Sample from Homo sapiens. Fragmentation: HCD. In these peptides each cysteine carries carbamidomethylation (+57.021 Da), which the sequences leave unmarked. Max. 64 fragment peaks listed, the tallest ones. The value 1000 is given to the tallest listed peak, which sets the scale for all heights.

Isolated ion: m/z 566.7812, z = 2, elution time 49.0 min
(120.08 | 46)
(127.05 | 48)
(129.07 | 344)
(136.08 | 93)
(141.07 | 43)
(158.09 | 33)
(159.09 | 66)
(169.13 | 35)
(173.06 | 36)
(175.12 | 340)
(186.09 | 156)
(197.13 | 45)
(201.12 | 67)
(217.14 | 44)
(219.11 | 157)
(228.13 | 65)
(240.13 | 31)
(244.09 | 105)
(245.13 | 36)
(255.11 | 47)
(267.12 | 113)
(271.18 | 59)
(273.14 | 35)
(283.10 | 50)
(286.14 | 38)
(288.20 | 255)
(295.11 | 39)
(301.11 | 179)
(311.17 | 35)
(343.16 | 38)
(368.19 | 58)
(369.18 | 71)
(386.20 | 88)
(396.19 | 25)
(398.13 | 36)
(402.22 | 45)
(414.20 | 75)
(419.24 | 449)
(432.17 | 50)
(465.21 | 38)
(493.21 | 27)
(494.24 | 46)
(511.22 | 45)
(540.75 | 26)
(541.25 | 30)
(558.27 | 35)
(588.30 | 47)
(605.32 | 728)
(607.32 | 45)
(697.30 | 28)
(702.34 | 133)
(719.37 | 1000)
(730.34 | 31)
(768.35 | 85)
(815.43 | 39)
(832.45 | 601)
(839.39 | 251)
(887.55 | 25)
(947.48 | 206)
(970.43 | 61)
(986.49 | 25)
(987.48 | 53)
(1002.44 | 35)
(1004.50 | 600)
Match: GAGDLNWMLR, probability 99%
Error: -1.5 ppm
Intensity explained: 79%
Species: Homo sapiens
Interpreted peaks: 129.07 = b2, 158.09 = a3, 159.09 = imm W, 173.06 = internal GD, 175.12 = y1, 186.09 = b3, 217.14 = internal ML-CO, 228.13 = internal LN, 244.09 = internal AGD, 245.13 = internal ML, 271.18 = y2-NH3, 283.10 = b4-H2O, 286.14 = internal GDL, 288.20 = y2, 301.11 = b4, 343.16 = internal DLN, 386.20 = a5, 396.19 = b5-H2O, 402.22 = y3-NH3, 414.20 = b5, 419.24 = y3, 432.17 = internal NWM, 494.24 = y8-NH3++, 511.22 = b6-NH3, 558.27 = p-NH3++, 588.30 = y4-NH3, 605.32 = y4, 697.30 = b7-NH3, 702.34 = y5-NH3, 719.37 = y5, 815.43 = y6-NH3, 832.45 = y6, 947.48 = y7, 986.49 = y8-H2O, 987.48 = y8-NH3, 1004.50 = y8